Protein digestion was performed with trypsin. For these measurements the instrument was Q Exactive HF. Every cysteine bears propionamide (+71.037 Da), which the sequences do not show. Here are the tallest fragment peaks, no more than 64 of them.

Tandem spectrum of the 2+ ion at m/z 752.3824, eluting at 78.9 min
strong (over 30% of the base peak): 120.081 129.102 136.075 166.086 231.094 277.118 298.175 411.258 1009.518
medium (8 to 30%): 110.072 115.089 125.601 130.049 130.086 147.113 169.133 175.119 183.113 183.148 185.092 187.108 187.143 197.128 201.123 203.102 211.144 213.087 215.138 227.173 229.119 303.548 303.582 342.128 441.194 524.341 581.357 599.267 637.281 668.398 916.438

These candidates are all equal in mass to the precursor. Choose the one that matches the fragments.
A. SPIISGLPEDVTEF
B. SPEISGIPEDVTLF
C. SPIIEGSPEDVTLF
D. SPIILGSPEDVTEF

It's D: SPIILGSPEDVTEF. b and y ion matches: 6 for A, 2 for B, 4 for C and 8 for D.

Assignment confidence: almost certain
Fragment assignments: Imm-F at 120.081, y1 at 166.086, b2 at 185.092, y2-H2O at 277.118, b3 at 298.175, internal-PED at 342.128, b4 at 411.258, internal-PEDV at 441.194, b5 at 524.341, b6 at 581.357, b7 at 668.398, b10 at 1009.518